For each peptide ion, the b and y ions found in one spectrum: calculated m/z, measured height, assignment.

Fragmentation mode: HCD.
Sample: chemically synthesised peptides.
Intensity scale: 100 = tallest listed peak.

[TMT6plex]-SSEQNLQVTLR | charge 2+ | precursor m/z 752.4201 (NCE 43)
175.1190|84 y1
288.2030|15 y2
317.2022|26 b1
389.2507|12 y3
404.2343|21 b2
488.3191|9 y4
533.2769|48 b3
616.3777|11 y5
661.3354|52 b4
729.4617|8 y6
775.3784|100 b5
843.5047|8 y7
888.4624|34 b6
971.5632|15 y8
1016.5210|23 b7
1100.6058|6 y9
1115.5895|3 b8
1187.6378|9 y10

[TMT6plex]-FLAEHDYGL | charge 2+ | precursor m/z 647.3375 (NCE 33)
189.1234|2 y2
352.1867|2 y3
377.2386|2 b1
414.2343|16 b5(2+)
471.7478|100 b6(2+)
490.3227|3 b2
553.2794|15 b7(2+)
561.3598|5 b3
581.7902|19 b8(2+)
604.2725|2 y5
690.4024|23 b4
827.4613|3 b5
942.4882|3 b6

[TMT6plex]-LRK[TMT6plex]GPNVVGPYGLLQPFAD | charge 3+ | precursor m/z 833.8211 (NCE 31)
205.0819|3 y2
352.1503|7 y3
449.2031|51 y4
577.2617|2 y5
612.4031|2 b7(2+)
661.9373|7 b8(2+)
690.4480|4 b9(2+)
820.5060|7 b11(2+)
849.0168|34 b12(2+)
905.5588|62 b13(2+)
962.1008|58 b14(2+)
1026.1301|100 b15(2+)
1322.8673|2 b8

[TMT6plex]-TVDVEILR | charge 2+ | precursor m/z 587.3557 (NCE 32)
175.1190|87 y1
288.2030|5 y2
331.2179|13 b1
401.2871|31 y3
430.2863|8 b2
545.3132|91 b3
629.3981|82 y5
644.3817|25 b4
744.4250|11 y6
773.4243|100 b5
843.4935|19 y7
886.5083|57 b6
999.5924|38 b7

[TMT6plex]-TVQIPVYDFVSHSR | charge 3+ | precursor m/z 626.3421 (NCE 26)
175.1190|4 y1
262.1510|2 y2
293.1588|2 y5(2+)
366.6930|7 y6(2+)
399.2099|2 y3
424.2065|2 y7(2+)
430.2863|4 b2
486.2419|23 y4
505.7382|15 y8(2+)
558.3448|48 b3
585.3104|15 y5
603.7988|87 y10(2+)
660.3408|3 y11(2+)
671.4290|100 b4
732.3787|14 y6
847.4057|29 y7
851.9537|3 b13(2+)
867.5501|22 b6
1010.4690|48 y8
1109.5375|12 y9
1145.6404|8 b8
1206.5902|33 y10

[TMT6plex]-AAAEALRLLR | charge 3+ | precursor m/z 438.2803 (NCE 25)
175.1190|47 y1
201.1472|1 y3(2+)
279.1977|3 y4(2+)
288.2030|9 y2
301.2073|7 b1
335.7398|3 y5(2+)
371.2583|100 y6(2+)
372.2444|20 b2
401.2871|23 y3
435.7796|1 y7(2+)
443.2816|40 b3

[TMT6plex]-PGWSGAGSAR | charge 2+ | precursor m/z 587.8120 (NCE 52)
175.1190|100 y1
246.1561|8 y2
333.1881|3 y3
384.2444|20 b2
390.2096|5 y4
461.2467|3 y5
518.2681|5 y6
570.3237|9 b3
605.3002|8 y7
657.3558|8 b4
714.3773|16 b5
785.4144|4 b6
791.3795|2 y8
842.4358|4 b7
848.4009|2 y9

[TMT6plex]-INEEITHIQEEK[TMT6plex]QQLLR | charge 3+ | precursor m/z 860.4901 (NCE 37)
175.1190|42 y1
288.2030|7 y2
343.2543|31 b1
401.2871|5 y3
457.2972|20 b2
507.8347|4 y6(2+)
529.3456|8 y4
533.7902|7 b7(2+)
572.3560|3 y7(2+)
586.3398|37 b3
654.3615|3 b9(2+)
657.4042|8 y5
700.9066|4 y9(2+)
715.3824|100 b4
757.4486|6 y10(2+)
825.9781|5 y11(2+)
828.4664|42 b5
876.5019|4 y12(2+)
929.5141|44 b6
1014.6621|12 y6
1066.5730|11 b7
1143.7047|11 y7
1179.6571|4 b8
1203.1757|3 b16(2+)
1272.7473|12 y8
1307.7157|3 b9
1400.8059|24 y9
1513.8900|17 y10
1650.9489|8 y11
1751.9966|4 y12

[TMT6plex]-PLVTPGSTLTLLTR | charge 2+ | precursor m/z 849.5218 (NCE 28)
175.1190|21 y1
276.1666|5 y2
327.2230|2 b1
389.2507|4 y3
440.3070|57 b2
502.3347|3 y4
539.3754|100 b3
603.3824|3 y5
640.4232|84 b4
716.4665|2 y6
881.5294|4 b7
961.5677|4 y9
982.5771|3 b8
1058.6205|56 y10
1095.6611|4 b9
1159.6681|47 y11
1196.7089|4 b10
1258.7366|16 y12
1309.7928|3 b11
1371.8206|3 y13
1422.8770|2 b12
1523.9246|2 b13

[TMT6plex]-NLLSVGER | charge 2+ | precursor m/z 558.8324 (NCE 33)
175.1190|100 y1
304.1616|2 y2
344.2131|36 b1
361.1830|7 y3
457.2972|29 b2
460.2514|5 y4
547.2834|15 y5
570.3813|34 b3
657.4133|33 b4
660.3675|17 y6
756.4817|15 b5
773.4516|13 y7
813.5032|14 b6
942.5458|22 b7

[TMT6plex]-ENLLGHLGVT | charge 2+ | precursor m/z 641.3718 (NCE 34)
110.0706|38 immonium H
219.1339|2 y2
359.2128|2 b1
389.2395|2 y4
447.2558|100 b6(2+)
473.2557|3 b2
503.7978|29 b7(2+)
526.2984|3 y5
532.3085|90 b8(2+)
581.8427|20 b9(2+)
583.3198|2 y6
586.3398|10 b3
699.4238|14 b4
756.4453|46 b5
893.5042|9 b6